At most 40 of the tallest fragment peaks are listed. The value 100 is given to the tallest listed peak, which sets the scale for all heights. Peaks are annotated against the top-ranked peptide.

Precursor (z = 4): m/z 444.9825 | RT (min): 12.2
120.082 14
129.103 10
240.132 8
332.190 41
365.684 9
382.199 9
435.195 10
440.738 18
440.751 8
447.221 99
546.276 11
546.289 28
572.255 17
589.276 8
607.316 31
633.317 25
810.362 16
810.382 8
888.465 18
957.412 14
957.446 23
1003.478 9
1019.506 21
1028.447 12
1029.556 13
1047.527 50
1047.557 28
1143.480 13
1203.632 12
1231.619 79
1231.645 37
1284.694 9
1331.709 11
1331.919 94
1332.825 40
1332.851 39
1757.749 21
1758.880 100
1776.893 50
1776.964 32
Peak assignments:
y3+ +GQK: 332.19
y4+ +D: 447.22
y5+ +V: 546.29
y6+ +S: 633.32
y7++ +P: 365.68
b3+ +DYR: 435.20
b4+ +H: 572.26
b8+: 1047.53
b9+++ +P: 382.20
b10+ +S: 1231.62
y1-H2O+: 129.10
b10-H2O++: 607.32
p+: 1776.89
immonium F: 120.08
Potential peptides:
1. DYRHKFSLPSVDGQK [99%]
Formula: C79H121N23O24 | Theoretical neutral mass: 1775.8955 Da | Mass error: +3.0 ppm | Explained intensity: 43% | Bond coverage: 7 of 14 | Protein's organism: Homo sapiens | Precursor neutral mass: 1775.901 Da | Order taken from the database: D1-R3, K5-L8, G13-K15

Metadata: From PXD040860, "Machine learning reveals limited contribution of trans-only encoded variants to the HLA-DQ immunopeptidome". The material is from Homo sapiens. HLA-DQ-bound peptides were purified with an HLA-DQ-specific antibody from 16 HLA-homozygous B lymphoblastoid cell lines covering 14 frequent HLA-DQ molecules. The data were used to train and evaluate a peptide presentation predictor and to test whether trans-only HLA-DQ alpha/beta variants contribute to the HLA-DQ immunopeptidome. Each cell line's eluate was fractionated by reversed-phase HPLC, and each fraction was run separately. Recorded for this sample: run type: fraction series; material: HLA-homozygous B lymphoblastoid cells; medium: RPMI with 15% fetal bovine serum and sodium pyruvate; extract: HLA-DQ-bound peptides (SPVL3 antibody affinity eluate); fraction: RP-HPLC fraction 19. Protease: none. Data were collected on TripleTOF 5600.